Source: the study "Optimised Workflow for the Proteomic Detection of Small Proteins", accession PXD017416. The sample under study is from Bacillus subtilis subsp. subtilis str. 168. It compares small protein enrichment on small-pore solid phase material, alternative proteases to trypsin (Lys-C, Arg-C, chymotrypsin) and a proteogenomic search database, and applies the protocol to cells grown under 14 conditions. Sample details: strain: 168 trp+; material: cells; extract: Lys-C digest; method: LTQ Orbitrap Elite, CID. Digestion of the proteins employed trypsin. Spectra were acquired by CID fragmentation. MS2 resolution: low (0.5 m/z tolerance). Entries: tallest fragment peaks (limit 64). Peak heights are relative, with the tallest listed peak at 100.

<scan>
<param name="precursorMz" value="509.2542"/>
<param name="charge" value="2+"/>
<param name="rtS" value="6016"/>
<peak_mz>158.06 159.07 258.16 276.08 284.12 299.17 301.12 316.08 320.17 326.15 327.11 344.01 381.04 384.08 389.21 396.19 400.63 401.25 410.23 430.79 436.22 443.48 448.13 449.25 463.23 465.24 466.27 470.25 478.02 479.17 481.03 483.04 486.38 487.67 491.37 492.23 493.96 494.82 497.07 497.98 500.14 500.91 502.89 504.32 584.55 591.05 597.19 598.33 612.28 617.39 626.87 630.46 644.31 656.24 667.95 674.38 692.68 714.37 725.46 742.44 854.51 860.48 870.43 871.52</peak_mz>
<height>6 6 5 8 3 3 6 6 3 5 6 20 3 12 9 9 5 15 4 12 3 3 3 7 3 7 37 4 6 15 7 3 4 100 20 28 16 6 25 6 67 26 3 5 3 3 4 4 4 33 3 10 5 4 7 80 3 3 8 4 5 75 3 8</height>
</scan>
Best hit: (+43.01)-NWGLDIEK 0.65
Neutral mass: 1016.494 Da
Matched peaks:
ion	m/z
y2	276.08
y3	389.21
y4	504.32
y5	617.39
y6	674.38
y7	860.48
y7^2+	430.79
b1	158.06
b2	344.01
b3	401.25
b6	742.44
b7	871.52
y2-18	258.16
b2-18	326.15
b2-17	327.11
b3-17	384.08
b5-17	612.28
a2	316.08
p-18^2+	500.14